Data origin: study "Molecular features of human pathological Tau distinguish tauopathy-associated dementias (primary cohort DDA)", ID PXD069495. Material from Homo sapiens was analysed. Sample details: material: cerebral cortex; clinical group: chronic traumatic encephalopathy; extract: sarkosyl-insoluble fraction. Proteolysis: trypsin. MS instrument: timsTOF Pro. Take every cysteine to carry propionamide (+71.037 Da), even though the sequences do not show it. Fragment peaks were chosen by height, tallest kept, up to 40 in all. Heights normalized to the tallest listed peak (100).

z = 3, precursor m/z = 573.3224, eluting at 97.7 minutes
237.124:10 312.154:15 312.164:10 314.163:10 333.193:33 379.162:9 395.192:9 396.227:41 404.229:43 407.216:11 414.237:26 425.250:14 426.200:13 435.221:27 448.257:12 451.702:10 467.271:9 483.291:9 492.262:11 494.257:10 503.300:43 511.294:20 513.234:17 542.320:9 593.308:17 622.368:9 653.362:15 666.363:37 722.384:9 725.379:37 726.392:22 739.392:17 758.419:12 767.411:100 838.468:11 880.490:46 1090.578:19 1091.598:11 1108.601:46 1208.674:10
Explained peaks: y2 +WK = 333.193; y3 +A = 404.229; y4 +V = 503.300; y5 +Y = 666.363; y6 +T = 767.411; y7 +L = 880.490; y9 +DI = 1108.601; b4 = 414.237; b5 +P = 511.294; b7 +VD = 725.379; b8 +I = 838.468; y9-H2O = 1090.578; y9-NH3 = 1091.598; b4-H2O = 396.227; b5-NH3 = 494.257; a5 = 483.291; internal PVD = 312.154; internal NPVD = 426.200; internal TYVA = 435.221
Ranked matches:
1. IVSNPVDILTYVAWK, probability 0.99
Mods: none
Error: +0.2 ppm
Precursor neutral mass: 1716.945 Da
Specificity: one end was not made by the enzyme
Order taken from the database: I1-N4, W14-K15